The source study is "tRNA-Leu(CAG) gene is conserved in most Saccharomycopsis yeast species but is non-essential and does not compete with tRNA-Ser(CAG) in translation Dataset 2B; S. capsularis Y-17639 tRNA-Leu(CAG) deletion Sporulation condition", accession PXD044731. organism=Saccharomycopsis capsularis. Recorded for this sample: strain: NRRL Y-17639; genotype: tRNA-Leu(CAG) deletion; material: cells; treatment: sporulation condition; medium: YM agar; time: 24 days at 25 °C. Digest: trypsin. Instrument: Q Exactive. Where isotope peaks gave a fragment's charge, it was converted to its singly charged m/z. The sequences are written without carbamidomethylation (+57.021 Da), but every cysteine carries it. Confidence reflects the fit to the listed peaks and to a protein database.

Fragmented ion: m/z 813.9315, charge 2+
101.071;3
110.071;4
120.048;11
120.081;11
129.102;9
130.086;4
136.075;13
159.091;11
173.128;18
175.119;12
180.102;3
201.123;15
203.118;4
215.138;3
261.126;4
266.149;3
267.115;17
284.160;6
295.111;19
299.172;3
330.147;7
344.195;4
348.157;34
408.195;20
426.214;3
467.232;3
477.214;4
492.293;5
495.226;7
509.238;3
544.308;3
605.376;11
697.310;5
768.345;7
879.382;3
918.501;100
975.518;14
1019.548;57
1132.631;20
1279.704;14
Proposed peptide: SLM(ox)FLTPSELGFLR
Reliability: confident, 99%
Not ruled out: nothing close
Elemental formula: C75H119N17O21S | Calculated mass: 1625.8487 Da | Mass error: -0.2 ppm | Bond coverage: 8 of 13 | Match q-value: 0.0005 | Stretches of unproven order: S1-L2, P7-E9, G11-L13
Fragment annotation: 918.50 is y8, 1019.55 is y9, 348.16 is b3, 1132.63 is y10, 408.20 is internal-LM(ox)F, 295.11 is internal-M(ox)F, 173.13 is a2, 267.12 is internal-M(ox)F-CO, 201.12 is b2, 1279.70 is y11, 175.12 is y1, 605.38 is y5, 120.08 is F immonium, 495.23 is b4, 330.15 is b3-H2O, 284.16 is b3-CH4SO, 492.29 is y4, 477.21 is b4-H2O, 261.13 is internal-LM(ox), 215.14 is internal-LT, 467.23 is a4, 509.24 is internal-M(ox)FLT, 544.31 is b5-CH4SO